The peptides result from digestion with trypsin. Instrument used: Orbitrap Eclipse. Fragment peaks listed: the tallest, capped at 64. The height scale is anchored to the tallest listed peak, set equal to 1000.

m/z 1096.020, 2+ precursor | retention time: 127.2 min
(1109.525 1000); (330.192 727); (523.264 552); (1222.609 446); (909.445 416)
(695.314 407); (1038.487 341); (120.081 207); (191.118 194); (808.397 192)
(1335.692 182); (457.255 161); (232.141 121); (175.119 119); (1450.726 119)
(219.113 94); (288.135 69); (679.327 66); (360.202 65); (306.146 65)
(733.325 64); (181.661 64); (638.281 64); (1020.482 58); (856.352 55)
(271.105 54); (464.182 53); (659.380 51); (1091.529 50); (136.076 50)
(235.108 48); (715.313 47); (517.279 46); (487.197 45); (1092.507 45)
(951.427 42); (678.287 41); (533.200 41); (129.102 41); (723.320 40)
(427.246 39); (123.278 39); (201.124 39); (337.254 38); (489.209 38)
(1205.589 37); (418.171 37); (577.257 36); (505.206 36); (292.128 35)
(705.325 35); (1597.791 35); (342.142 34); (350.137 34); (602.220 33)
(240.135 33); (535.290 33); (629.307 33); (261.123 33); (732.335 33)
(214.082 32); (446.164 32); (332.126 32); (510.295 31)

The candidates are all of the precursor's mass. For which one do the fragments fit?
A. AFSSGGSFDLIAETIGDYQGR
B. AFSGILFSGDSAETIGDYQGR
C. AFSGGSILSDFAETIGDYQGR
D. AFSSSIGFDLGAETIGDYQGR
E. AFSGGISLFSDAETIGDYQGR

AFSSGGSFDLIAETIGDYQGR, labeled A.

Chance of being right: 0.99
Interpreted peaks: 120.081 = Imm-F; 136.076 = Imm-Y; 175.119 = y1; 191.118 = a2; 219.113 = b2; 232.141 = y2; 235.108 = internal FS; 288.135 = b3-18; 292.128 = internal YQ; 306.146 = b3; 332.126 = internal SFD-18; 350.137 = internal SFD; 360.202 = y3; 464.182 = internal GDYQ; 489.209 = b6-18; 523.264 = y4; 678.287 = y6-17; 695.314 = y6; 808.397 = y7; 856.352 = b9; 909.445 = y8; 951.427 = b10-18; 1020.482 = y9-18; 1038.487 = y9; 1092.507 = y10-17; 1109.525 = y10; 1205.589 = y11-17; 1222.609 = y11; 1335.692 = y12; 1450.726 = y13; 1597.791 = y14